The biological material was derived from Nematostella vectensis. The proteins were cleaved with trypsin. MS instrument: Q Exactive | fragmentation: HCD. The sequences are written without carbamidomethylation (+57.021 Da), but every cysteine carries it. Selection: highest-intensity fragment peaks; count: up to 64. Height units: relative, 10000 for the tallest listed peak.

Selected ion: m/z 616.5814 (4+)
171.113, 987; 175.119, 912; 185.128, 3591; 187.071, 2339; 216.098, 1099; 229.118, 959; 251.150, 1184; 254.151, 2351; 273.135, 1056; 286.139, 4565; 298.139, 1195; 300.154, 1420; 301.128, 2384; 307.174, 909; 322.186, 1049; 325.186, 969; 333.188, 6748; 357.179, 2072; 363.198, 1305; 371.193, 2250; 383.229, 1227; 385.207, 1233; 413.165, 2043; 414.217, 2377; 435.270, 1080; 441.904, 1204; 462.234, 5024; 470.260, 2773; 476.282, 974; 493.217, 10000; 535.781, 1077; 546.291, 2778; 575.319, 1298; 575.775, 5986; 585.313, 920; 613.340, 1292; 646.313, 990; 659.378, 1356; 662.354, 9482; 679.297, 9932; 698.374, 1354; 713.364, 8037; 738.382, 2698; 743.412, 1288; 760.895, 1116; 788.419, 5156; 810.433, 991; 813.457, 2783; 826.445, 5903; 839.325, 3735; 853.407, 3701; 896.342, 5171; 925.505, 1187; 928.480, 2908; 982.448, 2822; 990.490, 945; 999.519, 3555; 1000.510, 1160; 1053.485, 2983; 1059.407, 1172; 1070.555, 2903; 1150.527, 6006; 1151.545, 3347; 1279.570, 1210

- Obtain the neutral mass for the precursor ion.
  Take the m/z, subtract 1.00728, multiply what remains by 4, and you get 2462.296 Da.

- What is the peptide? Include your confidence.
  HLALYDIVNTPGVAADLSHISTR
Confidence: very high, 99%

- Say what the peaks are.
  {"175.12": "y1+", "251.15": "b2+", "254.15": "PGV internal", "300.15": "ADL internal", "307.17": "y5++", "322.19": "b3+", "325.19": "PGVA internal", "357.18": "VAAD internal", "363.20": "y3+", "371.19": "AADL internal", "435.27": "b4+", "441.90": "y13+++", "476.28": "y4+", "535.78": "y10++", "585.31": "y11++", "613.34": "y5+", "662.35": "y13++", "713.36": "b6+", "738.38": "y21+++", "760.90": "y15-H2O++", "810.43": "y16-H2O++", "813.46": "y7+", "826.45": "b7+", "925.51": "b8+", "928.48": "y8+", "999.52": "y9+", "1070.56": "y10+"}

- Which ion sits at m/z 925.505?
  The ion b8+ accounts for m/z 925.505: the first 8 residues (HLALYDIV), charge 1+.

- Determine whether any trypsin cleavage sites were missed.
  None present.